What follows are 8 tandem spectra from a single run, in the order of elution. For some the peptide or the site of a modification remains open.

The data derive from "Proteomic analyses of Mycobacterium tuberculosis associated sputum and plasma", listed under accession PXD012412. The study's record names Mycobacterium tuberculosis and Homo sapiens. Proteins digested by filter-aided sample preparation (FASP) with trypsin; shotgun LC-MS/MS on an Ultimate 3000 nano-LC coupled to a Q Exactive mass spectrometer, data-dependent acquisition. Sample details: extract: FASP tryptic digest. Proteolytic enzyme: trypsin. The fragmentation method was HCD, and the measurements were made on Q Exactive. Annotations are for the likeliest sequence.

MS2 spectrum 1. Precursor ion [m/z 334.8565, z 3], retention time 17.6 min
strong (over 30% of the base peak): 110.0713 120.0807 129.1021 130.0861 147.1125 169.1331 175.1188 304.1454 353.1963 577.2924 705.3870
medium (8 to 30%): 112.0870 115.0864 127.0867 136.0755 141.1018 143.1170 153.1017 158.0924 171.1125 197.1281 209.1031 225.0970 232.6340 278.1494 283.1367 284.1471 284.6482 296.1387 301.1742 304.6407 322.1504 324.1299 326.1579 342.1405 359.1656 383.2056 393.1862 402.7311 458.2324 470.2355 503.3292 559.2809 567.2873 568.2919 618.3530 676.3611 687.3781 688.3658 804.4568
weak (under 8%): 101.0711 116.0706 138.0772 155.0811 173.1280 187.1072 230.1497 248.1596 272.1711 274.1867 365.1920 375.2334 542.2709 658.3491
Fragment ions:
112.09 imm. R-NH3
116.07 y2-NH3²⁺
129.10 y1-H2O
130.09 y1-NH3
147.11 y1
171.11 a2
230.15 y2-H2O
248.16 y2
301.17 y8³⁺
353.20 y6²⁺
359.17 internal-SDR
402.73 y7²⁺
458.23 internal-VSDR
503.33 y4
618.35 y5
687.38 y6-H2O
688.37 y6-NH3
705.39 y6
804.46 y7
Sequence: TPVSDRVTK (near certain)
Modified residues: none
Elemental formula: C42H75N13O15
Cleavages seen: 7 of 8
Source protein: Albumin (ALB, P02768)
Protein's organism: Homo sapiens
Order taken from the database: R6-V7

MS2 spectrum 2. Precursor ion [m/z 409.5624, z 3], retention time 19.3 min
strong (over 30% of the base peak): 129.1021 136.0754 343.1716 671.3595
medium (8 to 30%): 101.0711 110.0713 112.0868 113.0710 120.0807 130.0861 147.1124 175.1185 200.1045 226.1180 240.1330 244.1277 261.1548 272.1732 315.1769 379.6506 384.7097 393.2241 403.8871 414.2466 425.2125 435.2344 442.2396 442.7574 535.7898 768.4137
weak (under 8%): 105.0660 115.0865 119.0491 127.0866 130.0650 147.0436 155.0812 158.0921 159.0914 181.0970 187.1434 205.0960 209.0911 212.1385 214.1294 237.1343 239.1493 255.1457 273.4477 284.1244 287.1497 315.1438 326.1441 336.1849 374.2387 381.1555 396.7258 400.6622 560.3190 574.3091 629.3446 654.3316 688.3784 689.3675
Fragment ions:
112.09 imm. R-NH3
158.09 b3²⁺
175.12 y1
181.10 y3²⁺
226.12 internal-GAP
315.18 b3
336.18 y6²⁺
343.17 y3-H2O
403.89 precursor-NH3³⁺
535.79 y11²⁺
574.31 y5
654.33 y6-NH3
671.36 y6
Sequence: RTGLGAPGRDAR (near certain)
Modified residues: none
Elemental formula: C49H87N21O16
Cleavages seen: 6 of 11
Source protein: Folliculin-interacting protein 1 (FNIP1, Q8TF40)
Protein's organism: Homo sapiens
Order taken from the database: T2-G3, L4-A6, G8-R9, D10-A11

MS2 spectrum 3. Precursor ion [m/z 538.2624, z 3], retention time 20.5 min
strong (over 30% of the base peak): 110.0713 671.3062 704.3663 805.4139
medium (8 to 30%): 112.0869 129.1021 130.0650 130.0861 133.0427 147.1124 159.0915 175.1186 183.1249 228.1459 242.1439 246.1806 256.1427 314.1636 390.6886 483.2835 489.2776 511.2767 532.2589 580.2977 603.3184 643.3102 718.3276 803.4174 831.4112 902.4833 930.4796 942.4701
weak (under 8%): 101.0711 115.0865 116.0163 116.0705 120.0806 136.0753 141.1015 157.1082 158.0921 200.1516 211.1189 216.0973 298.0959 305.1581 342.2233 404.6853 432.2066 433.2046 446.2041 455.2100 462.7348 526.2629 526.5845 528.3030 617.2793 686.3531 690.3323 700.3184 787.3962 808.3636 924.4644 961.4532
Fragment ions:
101.07 imm. Q
110.07 imm. H
112.09 imm. R-NH3
133.04 imm. C(cam)
157.11 y1-H2O
158.09 y1-NH3
159.09 imm. W
175.12 y1
200.15 a2
211.12 b2-NH3
216.10 internal-TN
228.15 b2
256.14 b4²⁺
298.10 internal-C[+57.0215]H
404.69 b6²⁺
446.20 b7-H2O²⁺
455.21 b7²⁺
462.73 y8-H2O²⁺
483.28 a4
489.28 y4
511.28 b4
532.26 precursor-H2O³⁺
603.32 y5
643.31 a5
671.31 b5
686.35 y6-H2O
704.37 y6
787.40 y7-H2O
805.41 y7
808.36 b6
924.46 y8-H2O
942.47 y8
Sequence: RAPWC[+57.0215]HTTNSQVR (near certain)
Modified residues: carbamidomethylation on C5
Elemental formula: C67H105N25O20S
Cleavages seen: 8 of 12
Source protein: Plasminogen (PLG, P00747)
Protein's organism: Homo sapiens
Order taken from the database: R1-A2, P3-W4, S10-V12

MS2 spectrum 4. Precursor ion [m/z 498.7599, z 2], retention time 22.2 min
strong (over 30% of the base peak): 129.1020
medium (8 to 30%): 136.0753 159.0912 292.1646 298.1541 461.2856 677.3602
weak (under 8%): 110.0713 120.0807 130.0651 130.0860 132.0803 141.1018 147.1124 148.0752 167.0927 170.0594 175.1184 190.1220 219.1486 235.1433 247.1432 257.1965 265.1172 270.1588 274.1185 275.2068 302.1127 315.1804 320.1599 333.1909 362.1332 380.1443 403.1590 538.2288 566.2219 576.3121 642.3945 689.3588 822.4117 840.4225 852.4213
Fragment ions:
120.08 imm. F
175.12 y1
292.16 a3
320.16 b3
576.31 y5
677.36 y6
822.41 b8
Sequence: FATTSGEKR (very likely)
Modified residues: none
Elemental formula: C42H69N13O15
Cleavages seen: 3 of 8
Source protein: Molecular chaperone HtpG (J8J21_22450, A0ABD4Q6T0)
Protein's organism: Mycobacterium tuberculosis
Order taken from the database: F1-T3, S5-K8

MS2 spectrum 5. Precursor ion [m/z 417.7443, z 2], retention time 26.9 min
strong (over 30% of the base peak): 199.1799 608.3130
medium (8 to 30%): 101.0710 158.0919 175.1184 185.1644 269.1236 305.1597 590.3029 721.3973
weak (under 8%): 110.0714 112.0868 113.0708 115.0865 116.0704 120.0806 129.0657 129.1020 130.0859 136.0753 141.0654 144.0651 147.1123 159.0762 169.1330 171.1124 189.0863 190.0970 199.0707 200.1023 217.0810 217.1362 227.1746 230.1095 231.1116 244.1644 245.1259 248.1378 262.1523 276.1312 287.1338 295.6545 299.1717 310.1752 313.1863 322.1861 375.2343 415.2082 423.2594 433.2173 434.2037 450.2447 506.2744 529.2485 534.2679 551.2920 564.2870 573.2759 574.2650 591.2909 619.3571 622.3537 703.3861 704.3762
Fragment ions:
112.09 imm. R-NH3
129.10 y1-H2O
130.09 y1-NH3
147.11 y1
171.11 internal-IG
199.18 a2
227.17 b2
295.65 y5-H2O²⁺
534.27 y4-NH3
551.29 y4
590.30 y5-H2O
591.29 y5-NH3
608.31 y5
703.39 y6-H2O
704.38 y6-NH3
721.40 y6
Sequence: LIGM[+15.9949]TRK (toss-up)

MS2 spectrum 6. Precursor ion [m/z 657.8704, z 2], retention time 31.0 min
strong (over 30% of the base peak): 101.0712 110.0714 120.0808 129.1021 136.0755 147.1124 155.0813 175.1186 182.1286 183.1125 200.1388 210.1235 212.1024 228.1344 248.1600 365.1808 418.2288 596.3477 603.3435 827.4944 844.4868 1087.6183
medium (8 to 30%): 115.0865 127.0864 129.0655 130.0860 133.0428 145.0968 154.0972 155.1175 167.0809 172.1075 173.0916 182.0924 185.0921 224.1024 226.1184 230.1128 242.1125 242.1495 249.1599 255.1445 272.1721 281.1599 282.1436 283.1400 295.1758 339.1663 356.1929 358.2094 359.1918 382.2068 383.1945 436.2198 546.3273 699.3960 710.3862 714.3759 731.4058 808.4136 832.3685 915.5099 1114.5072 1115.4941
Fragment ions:
101.07 a1
129.10 y1-H2O
130.09 y1-NH3
147.11 y1
200.14 a2
210.12 b2-H2O
228.13 b2
248.16 y2
281.16 b3-H2O
282.14 b3-NH3
356.19 internal-LQN
358.21 y3-H2O
359.19 y3-NH3
382.21 b4-H2O
383.19 b4-NH3
603.34 y5
714.38 y6-NH3
731.41 y6
844.49 y7
915.51 y8
1087.62 y10
Sequence: QVATALQNLQTK (near certain)
Modified residues: none
Elemental formula: C56H99N17O19
Cleavages seen: 7 of 11
Source protein: Vinculin (VCL, P18206)
Protein's organism: Homo sapiens
Order taken from the database: Q1-V2, A3-T4, N8-Q10

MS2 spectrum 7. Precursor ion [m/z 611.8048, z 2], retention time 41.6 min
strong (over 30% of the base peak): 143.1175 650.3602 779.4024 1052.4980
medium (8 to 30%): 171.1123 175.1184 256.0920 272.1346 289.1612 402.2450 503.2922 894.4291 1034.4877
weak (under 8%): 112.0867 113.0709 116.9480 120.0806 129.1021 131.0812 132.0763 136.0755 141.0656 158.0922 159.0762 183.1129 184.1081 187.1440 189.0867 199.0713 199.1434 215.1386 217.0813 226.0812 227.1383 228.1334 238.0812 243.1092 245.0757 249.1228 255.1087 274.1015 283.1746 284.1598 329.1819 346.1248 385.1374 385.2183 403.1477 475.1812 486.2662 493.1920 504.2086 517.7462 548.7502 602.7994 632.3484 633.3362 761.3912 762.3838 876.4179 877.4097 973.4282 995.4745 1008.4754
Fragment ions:
112.09 imm. R-NH3
120.08 imm. F
131.08 internal-GT-CO
141.07 internal-GT-H2O
143.12 a2
158.09 y1-NH3
159.08 internal-GT
171.11 b2
175.12 y1
187.14 internal-TL-CO
189.09 internal-TD-CO
199.07 internal-TD-H2O
215.14 internal-TL
217.08 internal-TD
228.13 b3
245.08 internal-DE
249.12 internal-FT
256.09 internal-GTD-H2O
272.13 y2-NH3
274.10 internal-GTD
289.16 y2
329.18 b4
346.12 internal-TDE
385.22 y3-NH3
402.25 y3
403.15 internal-GTDE
486.27 y4-NH3
493.19 internal-TDEF
503.29 y4
517.75 y9-H2O²⁺
602.80 precursor-H2O²⁺
632.35 y5-H2O
633.34 y5-NH3
650.36 y5
761.39 y6-H2O
779.40 y6
876.42 y7-H2O
877.41 y7-NH3
894.43 y7
995.47 y8
1034.49 y9-H2O
1052.50 y9
Sequence: GIGTDEFTLNR (near certain)
Modified residues: none
Elemental formula: C52H83N15O19
Cleavages seen: 9 of 10
Source protein: Annexin A3 (ANXA3, P12429)
Protein's organism: Homo sapiens
Order taken from the database: G1-I2

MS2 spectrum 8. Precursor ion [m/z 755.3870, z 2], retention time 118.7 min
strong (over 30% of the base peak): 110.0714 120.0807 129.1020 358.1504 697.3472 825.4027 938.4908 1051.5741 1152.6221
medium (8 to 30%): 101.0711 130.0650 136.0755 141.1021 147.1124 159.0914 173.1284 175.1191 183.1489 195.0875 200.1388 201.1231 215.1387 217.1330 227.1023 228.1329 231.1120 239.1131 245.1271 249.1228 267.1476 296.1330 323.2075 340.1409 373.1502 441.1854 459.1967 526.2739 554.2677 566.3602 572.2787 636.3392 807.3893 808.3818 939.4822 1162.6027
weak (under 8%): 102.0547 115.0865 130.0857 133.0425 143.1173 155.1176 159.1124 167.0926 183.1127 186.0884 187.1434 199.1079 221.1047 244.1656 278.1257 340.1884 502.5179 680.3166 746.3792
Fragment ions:
101.07 imm. Q
110.07 imm. H
120.08 imm. F
136.08 imm. Y
167.09 internal-GH-CO
175.12 y1
187.14 internal-TL-CO
195.09 internal-GH
215.14 internal-TL
217.13 internal-PF-CO
221.10 internal-HT-H2O
239.11 internal-HT
245.13 internal-PF
278.13 internal-GHT-H2O
296.13 internal-GHT
340.14 b3-H2O
358.15 b3
441.19 b4-H2O
459.20 b4
554.27 b5-H2O
572.28 b5
636.34 y10-H2O²⁺
680.32 y5-NH3
697.35 y5
746.38 precursor-H2O²⁺
808.38 y6-NH3
825.40 y6
938.49 y7
1051.57 y8
1152.62 y9
Sequence: YGHTLIQPFMFR (near certain)
Modified residues: none
Elemental formula: C72H104N18O16S
Cleavages seen: 6 of 11
Source protein: Myeloperoxidase (MPO, P05164)
Protein's organism: Homo sapiens
Order taken from the database: Y1-H3, P8-F11